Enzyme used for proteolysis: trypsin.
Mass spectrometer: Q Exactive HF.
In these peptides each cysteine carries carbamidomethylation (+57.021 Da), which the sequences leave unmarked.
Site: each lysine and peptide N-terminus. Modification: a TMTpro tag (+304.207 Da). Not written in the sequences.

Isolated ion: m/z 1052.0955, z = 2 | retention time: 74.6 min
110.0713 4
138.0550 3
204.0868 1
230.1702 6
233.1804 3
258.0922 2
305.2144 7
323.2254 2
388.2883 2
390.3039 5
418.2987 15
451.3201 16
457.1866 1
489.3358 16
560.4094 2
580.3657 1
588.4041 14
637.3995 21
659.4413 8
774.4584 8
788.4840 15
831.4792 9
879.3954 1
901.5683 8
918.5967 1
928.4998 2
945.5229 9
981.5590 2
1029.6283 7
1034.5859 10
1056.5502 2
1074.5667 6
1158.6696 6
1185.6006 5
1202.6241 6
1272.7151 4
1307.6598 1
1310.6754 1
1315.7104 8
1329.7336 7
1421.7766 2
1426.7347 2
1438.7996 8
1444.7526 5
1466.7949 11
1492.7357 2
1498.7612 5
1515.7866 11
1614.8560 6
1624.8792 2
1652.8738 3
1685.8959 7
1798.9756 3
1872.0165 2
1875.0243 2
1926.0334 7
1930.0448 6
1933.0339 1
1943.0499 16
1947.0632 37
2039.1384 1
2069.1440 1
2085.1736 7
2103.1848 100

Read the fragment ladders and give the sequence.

The precursor sits at m/z 1052.0955 with charge 2+, so the neutral mass is 2102.176 Da.

y ladder as read from the C-terminus, with water plus a proton (19.018) as the base:
y1 451.3201: +432.3023 = K(+304.21)
y2 637.3995: +186.0794 = W
y3 774.4584: +137.0589 = H
y4 831.4792: +57.0208 = G
y5 945.5229: +114.0437 = N
y6 1074.5667: +129.0438 = E
y7 1202.6241: +128.0574 = Q
y8 1315.7104: +113.0863 = L/I
y9 1444.7526: +129.0422 = E
y10 1515.7866: +71.0340 = A
y11 1614.8560: +99.0694 = V
y12 1685.8959: +71.0399 = A
Taking the last y ion from MH+ leaves 417.29 = L/I with the terminal +304.21

b fragments, read from the N-terminus, starting with one proton (1.007):
b1 418.2987: +417.2914 = L/I with the terminal +304.21
b2 489.3358: +71.0371 = A
b3 588.4041: +99.0683 = V
b4 659.4413: +71.0372 = A
b5 788.4840: +129.0427 = E
b6 901.5683: +113.0843 = L/I
b7 1029.6283: +128.0600 = Q
b8 1158.6696: +129.0413 = E
b9 1272.7151: +114.0455 = N
b10 1329.7336: +57.0185 = G
b11 1466.7949: +137.0613 = H
b12 1652.8738: +186.0789 = W
Last b ion to whole peptide (MH+, less water): 432.30 = K(+304.21)

So the match is LAVAELQENGHWK, and its mass works out to 2102.177 Da. Caveat: nothing in these steps tells L from I.

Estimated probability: 99%
Peak annotations:
110.07 → immonium H
305.21 → tag ion
390.30 → a1
418.30 → b1
451.32 → y1
489.34 → b2
560.41 → a3
588.40 → b3
637.40 → y2
659.44 → b4
774.46 → y3
788.48 → b5
831.48 → y4
901.57 → b6
928.50 → y5-NH3
945.52 → y5
1029.63 → b7
1056.55 → y6-H2O
1074.57 → y6
1158.67 → b8
1185.60 → y7-NH3
1202.62 → y7
1272.72 → b9
1315.71 → y8
1329.73 → b10
1426.73 → y9-H2O
1438.80 → a11
1444.75 → y9
1466.79 → b11
1498.76 → y10-NH3
1515.79 → y10
1614.86 → y11
1624.88 → a12
1652.87 → b12
1685.90 → y12
2103.18 → p